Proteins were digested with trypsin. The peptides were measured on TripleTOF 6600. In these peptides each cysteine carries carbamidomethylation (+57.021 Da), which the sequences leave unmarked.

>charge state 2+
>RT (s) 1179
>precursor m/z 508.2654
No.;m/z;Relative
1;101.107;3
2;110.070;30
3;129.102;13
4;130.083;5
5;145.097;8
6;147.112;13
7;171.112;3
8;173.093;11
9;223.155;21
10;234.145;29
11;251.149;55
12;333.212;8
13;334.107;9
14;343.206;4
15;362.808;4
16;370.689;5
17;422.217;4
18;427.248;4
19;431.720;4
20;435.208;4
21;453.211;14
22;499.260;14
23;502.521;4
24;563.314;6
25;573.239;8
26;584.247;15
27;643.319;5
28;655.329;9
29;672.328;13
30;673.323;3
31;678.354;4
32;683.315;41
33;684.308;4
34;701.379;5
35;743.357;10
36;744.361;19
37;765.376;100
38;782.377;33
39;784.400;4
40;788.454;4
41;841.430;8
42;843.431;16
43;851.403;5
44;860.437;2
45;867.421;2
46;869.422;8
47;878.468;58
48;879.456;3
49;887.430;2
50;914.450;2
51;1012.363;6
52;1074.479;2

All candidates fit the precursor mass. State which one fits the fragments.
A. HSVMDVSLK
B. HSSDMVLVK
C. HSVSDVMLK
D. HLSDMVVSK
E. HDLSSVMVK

D fits best. b and y ions matched to peaks: 4 for A, 4 for B, 4 for C, 14 for D and 6 for E.

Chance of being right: 99%
Peak assignments:
* 101.11 = imm(K)
* 110.07 = imm(H)
* 129.10 = y1-H2O
* 147.11 = y1
* 223.16 = a2
* 234.15 = y2
* 251.15 = b2
* 333.21 = y3
* 334.11 = int(SDM)
* 435.21 = b8++
* 453.21 = b4
* 499.26 = parent-H2O++
* 563.31 = y5
* 584.25 = b5
* 678.35 = y6
* 683.32 = b6
* 765.38 = y7
* 782.38 = b7
* 851.40 = b8-H2O
* 869.42 = b8
* 878.47 = y8